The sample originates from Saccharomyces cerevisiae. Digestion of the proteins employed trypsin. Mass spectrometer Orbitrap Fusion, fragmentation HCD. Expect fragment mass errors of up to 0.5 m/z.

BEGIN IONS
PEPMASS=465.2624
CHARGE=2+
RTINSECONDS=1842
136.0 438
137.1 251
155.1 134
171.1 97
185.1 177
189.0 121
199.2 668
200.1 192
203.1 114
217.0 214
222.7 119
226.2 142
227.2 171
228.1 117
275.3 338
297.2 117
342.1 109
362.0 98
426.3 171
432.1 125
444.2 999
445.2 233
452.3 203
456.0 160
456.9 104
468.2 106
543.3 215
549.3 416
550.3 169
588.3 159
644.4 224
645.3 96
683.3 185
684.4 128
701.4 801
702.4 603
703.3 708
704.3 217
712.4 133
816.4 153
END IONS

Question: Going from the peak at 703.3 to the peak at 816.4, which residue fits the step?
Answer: It works out to 113.1, which fits leucine or isoleucine (L/I) (residue mass 113.1).

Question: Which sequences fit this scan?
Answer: LLDAGYAAK(+8)
Est. probability: 99%

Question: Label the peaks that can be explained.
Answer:
136.0 immonium Y
155.1 y1+
199.2 a2+
226.2 y2+
227.2 b2+
297.2 y3+
342.1 b3+
452.3 b5-H2O+
588.3 y6+
703.3 y7+
816.4 y8+

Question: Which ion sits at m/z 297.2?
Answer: m/z 297.2 corresponds to y3+, i.e. the last 3 residues (AAK), charge 1+.

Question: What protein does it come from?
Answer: Serine/threonine-protein phosphatase PP-Z1 (PPZ1, P26570), residues 370 to 378 (not unique: other genes encoding it, 1).

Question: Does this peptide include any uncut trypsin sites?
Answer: Zero.

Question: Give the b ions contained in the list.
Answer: b2 and b3.